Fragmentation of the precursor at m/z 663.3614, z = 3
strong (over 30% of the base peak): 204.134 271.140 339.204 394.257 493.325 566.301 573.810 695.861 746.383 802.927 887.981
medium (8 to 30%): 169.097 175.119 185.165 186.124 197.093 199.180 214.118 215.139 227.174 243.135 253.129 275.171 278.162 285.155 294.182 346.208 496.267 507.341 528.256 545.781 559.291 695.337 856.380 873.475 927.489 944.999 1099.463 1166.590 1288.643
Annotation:
- a2, 186.12
- b2-NH3, 197.09
- int. LI-CO, 199.18
- y2, 204.13
- b2, 214.12
- int. IT, 215.14
- int. LI, 227.17
- int. LE, 243.14
- b3-H2O, 253.13
- b3, 271.14
- y3, 275.17
- int. NGL, 285.16
- y4, 346.21
- y13++, 695.86
- y14++, 746.38
- y15++, 802.93
- y17++, 887.98
- y18++, 945.00
Sequence: VNGLITPYRPMSLEAAAGK (very high, 99%)
Mass error: +3.2 ppm
Intensity explained: 52%
Cleavages seen: 9 of 18
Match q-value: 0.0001
From protein: Probable S-adenosylmethionine synthase (mat, O67275)
Organism: Aquifex aeolicus
Observed mass: 1987.062 Da
Order not fixed by the main ion series: P7-A15, G18-K19

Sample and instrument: The sample analysed here came from Aquifex aeolicus. Shotgun proteomic profiling of the chemolithoautotrophic hyperthermophile Aquifex aeolicus grown on hydrogen, thiosulfate and CO2, to check which carbon fixation enzymes (reverse TCA cycle, putative Wood-Ljungdahl-like pathway) are produced. These two runs are duplicate total-protein extracts prepared with the S-Trap method; there is no experimental contrast. Experimental condition: strain: VF5; material: cells; medium: SME mineral medium with thiosulfate under H2/CO2; time: late exponential phase; extract: total protein extract (5% SDS), S-Trap digestion. Proteolysis: trypsin. Peptides were fragmented with HCD and the spectra were recorded on Q Exactive.